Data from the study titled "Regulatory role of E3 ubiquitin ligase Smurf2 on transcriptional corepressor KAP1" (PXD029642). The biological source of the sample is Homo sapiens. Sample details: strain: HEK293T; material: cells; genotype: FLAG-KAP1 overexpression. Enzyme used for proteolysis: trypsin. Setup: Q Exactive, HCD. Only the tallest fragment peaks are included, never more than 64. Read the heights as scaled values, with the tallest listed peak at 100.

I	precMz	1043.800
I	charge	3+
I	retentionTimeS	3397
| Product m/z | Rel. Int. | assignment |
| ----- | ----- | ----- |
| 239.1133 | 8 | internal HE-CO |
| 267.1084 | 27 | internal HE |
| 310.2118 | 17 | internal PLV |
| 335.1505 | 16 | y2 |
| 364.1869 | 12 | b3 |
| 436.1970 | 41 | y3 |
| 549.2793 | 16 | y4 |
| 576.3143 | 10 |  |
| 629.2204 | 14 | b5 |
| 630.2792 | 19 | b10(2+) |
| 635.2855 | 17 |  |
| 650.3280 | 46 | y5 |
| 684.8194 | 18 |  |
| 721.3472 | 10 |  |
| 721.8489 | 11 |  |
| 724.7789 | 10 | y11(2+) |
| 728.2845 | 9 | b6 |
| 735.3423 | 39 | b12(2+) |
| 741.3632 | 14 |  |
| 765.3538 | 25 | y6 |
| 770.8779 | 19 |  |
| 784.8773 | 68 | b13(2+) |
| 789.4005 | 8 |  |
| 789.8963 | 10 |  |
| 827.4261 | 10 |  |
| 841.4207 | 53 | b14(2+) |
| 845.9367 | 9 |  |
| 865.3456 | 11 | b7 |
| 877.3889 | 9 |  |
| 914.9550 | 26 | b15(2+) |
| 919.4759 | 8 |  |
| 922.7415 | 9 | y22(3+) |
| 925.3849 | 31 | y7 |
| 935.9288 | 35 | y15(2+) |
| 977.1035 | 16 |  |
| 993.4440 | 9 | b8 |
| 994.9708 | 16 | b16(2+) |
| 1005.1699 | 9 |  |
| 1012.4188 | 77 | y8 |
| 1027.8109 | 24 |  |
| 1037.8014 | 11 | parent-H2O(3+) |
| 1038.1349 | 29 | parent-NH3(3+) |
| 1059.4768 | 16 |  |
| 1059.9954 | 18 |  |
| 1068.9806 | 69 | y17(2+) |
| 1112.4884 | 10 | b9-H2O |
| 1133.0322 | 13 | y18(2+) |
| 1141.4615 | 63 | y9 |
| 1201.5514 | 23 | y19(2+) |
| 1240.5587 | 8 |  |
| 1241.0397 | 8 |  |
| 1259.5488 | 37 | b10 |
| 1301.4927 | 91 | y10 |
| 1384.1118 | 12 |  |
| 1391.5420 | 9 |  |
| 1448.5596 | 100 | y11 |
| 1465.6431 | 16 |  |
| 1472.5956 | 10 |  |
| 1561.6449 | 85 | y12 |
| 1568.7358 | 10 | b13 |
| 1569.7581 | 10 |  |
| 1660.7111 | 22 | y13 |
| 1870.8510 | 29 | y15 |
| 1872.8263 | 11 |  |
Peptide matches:
  TVYC(+47.98)NVHKHEPLVLFC(+57.02)ESC(+57.02)DTLTC(+57.02)R: 85%
Mods: trioxidation on C4, carbamidomethylation on C16, carbamidomethylation on C19 and carbamidomethylation on C24 | Chemical formula: C131H205N37O44S4 | Explained intensity: 79% | Backbone bonds with an ion: 18 of 24 | Protein: Transcription intermediary factor 1-beta (TRIM28, Q13263) | Observed mass: 3128.378 Da